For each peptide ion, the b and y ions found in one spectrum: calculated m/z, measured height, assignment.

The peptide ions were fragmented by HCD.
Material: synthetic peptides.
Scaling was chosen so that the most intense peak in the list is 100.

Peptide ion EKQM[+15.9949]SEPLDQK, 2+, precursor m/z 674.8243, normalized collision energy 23
147.113 7 y(1)
258.145 28 b(2)
275.171 100 y(2)
390.198 15 y(3)
546.255 27 y(9) 2+
600.335 50 y(5)
610.303 14 y(10) 2+
729.378 6 y(6)
749.313 18 b(6)
816.410 18 y(7)
963.445 15 y(8)
1074.477 94 b(9)
1091.504 17 y(9)
1202.536 7 b(10)

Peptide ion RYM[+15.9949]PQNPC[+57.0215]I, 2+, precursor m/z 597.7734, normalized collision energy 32
132.102 5 y(1)
292.133 20 y(2)
320.172 3 b(2)
346.663 6 b(5) 2+
389.185 55 y(3)
403.684 14 b(6) 2+
452.211 8 b(7) 2+
467.207 40 b(3)
503.228 3 y(4)
692.318 22 b(5)
728.340 5 y(6)
806.361 100 b(6)
1063.445 6 b(8)

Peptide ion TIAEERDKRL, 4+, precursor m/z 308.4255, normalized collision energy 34
132.102 3 y(1)
208.653 3 y(3) 2+
215.139 2 b(2)
266.166 14 y(4) 2+
288.203 16 y(2)
344.217 7 y(5) 2+
408.198 6 b(7) 2+
408.738 18 y(6) 2+
416.298 100 y(3)
473.259 15 y(7) 2+
508.778 14 y(8) 2+
531.325 55 y(4)

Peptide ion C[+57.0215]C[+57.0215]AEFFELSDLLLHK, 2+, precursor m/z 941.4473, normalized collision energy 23
284.172 45 y(2)
321.069 53 b(2)
392.106 57 b(3)
397.256 35 y(3)
510.340 17 y(4)
521.148 82 b(4)
623.424 20 y(5)
668.217 70 b(5)
781.417 12 y(13) 2+
815.285 22 b(6)
825.483 82 y(7)
868.395 20 b(14) 2+
938.567 58 y(8)
944.328 39 b(7)
1057.412 19 b(8)
1067.609 95 y(9)
1214.678 100 y(10)
1361.746 70 y(11)
1490.789 34 y(12)
1561.826 15 y(13)

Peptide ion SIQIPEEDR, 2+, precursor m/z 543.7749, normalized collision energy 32
175.119 8 y(1)
201.123 19 b(2)
290.146 5 y(2)
323.146 15 y(5) 2+
329.182 38 b(3)
379.688 1 y(6) 2+
419.188 4 y(3)
442.266 2 b(4)
443.717 1 y(7) 2+
500.259 1 y(8) 2+
548.231 2 y(4)
645.284 100 y(5)
758.368 20 y(6)
886.427 19 y(7)

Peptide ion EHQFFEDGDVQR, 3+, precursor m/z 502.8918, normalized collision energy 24
175.119 11 y(1)
198.087 1 b(3) 2+
201.627 5 y(3) 2+
259.140 1 y(4) 2+
267.109 8 b(2)
287.651 5 y(5) 2+
303.178 29 y(2)
345.156 8 b(5) 2+
345.164 8 y(6) 2+
395.167 18 b(3)
402.246 40 y(3)
409.677 7 b(6) 2+
467.190 6 b(7) 2+
483.220 2 y(8) 2+
495.701 1 b(8) 2+
517.273 22 y(4)
542.236 60 b(4)
553.215 3 b(9) 2+
574.294 53 y(5)
689.304 100 b(5)
689.313 100 y(11) 2+
689.321 100 y(6)
818.347 35 b(6)
818.364 35 y(7)
933.374 4 b(7)
990.395 1 b(8)
1105.422 5 b(9)

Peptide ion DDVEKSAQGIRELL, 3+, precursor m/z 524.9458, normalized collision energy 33
132.102 100 y(1)
231.061 39 b(2)
245.186 16 y(2)
330.130 6 b(3)
459.172 2 b(4)
530.330 11 y(4)
557.833 20 y(10) 2+
622.354 20 y(11) 2+
643.414 4 y(5)
671.888 19 y(12) 2+
700.435 33 y(6)
745.336 2 b(7)
828.494 7 y(7)
899.531 6 y(8)
986.563 12 y(9)
1114.658 2 y(10)